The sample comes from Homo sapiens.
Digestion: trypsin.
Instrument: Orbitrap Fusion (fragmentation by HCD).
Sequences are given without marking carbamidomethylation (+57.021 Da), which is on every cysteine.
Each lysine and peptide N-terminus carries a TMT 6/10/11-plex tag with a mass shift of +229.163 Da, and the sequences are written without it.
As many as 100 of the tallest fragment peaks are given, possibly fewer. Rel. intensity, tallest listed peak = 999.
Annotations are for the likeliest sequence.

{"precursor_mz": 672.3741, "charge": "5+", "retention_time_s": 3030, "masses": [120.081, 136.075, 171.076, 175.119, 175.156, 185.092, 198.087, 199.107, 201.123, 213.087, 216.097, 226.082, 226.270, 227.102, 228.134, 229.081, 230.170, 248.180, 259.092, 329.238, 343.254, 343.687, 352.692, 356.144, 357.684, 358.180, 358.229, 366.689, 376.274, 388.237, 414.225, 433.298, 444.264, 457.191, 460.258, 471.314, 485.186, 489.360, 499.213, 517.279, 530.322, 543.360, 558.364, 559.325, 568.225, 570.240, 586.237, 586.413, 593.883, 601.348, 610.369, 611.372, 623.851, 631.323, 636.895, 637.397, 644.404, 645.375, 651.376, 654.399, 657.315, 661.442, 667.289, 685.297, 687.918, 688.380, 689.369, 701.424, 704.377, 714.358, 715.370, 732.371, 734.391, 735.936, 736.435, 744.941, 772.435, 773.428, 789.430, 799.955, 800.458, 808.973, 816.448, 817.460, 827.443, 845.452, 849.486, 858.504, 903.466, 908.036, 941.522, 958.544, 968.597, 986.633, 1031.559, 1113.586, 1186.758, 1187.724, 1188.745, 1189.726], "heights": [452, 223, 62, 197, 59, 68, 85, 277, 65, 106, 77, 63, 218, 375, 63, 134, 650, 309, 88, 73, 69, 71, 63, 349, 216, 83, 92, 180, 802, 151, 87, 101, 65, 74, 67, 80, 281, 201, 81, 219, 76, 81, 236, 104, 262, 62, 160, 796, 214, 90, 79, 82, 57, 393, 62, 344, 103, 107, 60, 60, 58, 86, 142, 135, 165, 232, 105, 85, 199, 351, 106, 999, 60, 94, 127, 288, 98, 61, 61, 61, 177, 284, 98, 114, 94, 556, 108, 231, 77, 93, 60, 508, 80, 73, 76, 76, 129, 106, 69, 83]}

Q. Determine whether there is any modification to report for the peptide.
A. No modification to report.

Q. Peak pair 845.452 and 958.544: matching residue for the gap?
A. The gap equals 113.092 and corresponds to leucine or isoleucine (L/I), which has a residue mass of 113.084.

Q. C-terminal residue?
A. Lysine, symbol K.

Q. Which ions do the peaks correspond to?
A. 376.274 (y1) | 489.360 (y2) | 586.413 (y3) | 558.364 (y6++) | 1186.758 (y7) | 593.883 (y7++) | 637.397 (y8++) | 687.918 (y9++) | 744.941 (y10++) | 808.973 (y11++) | 858.504 (y12++) | 908.036 (y13++) | 388.237 (b2) | 517.279 (b3) | 631.323 (b4) | 732.371 (b5) | 845.452 (b6) | 958.544 (b7) | 735.936 (y10-H2O++) | 736.435 (y10-NH3++) | 799.955 (y11-H2O++) | 800.458 (y11-NH3++) | 849.486 (y12-H2O++) | 714.358 (b5-H2O) | 827.443 (b6-H2O) | 941.522 (b7-NH3) | 704.377 (a5) | 817.460 (a6) | 185.092 (int DP-CO) | 198.087 (int NT-H2O) | 199.107 (int PE-CO) | 201.123 (int TV) | 213.087 (int DP) | 216.097 (int NT) | 227.102 (int PE) | 228.134 (int VQ) | 259.092 (int EE) | 356.144 (int PEE) | 485.186 (int PEEE) | 586.237 (int PEEET) | 601.348 (int AGKD) | 685.297 (int PEEETV) | 230.170 (whole tag)

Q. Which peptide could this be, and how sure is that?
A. SAENTILPEEETVVQNTSAGKDPLK
Confidence: high
Not ruled out: none

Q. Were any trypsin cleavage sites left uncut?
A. 1, after K21.

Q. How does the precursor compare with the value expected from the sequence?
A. The deviation from the calculated m/z of 672.3729 is +1.7 ppm.

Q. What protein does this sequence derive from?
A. Kinesin-like protein KIF14 (KIF14, Q15058), residues 329 to 353.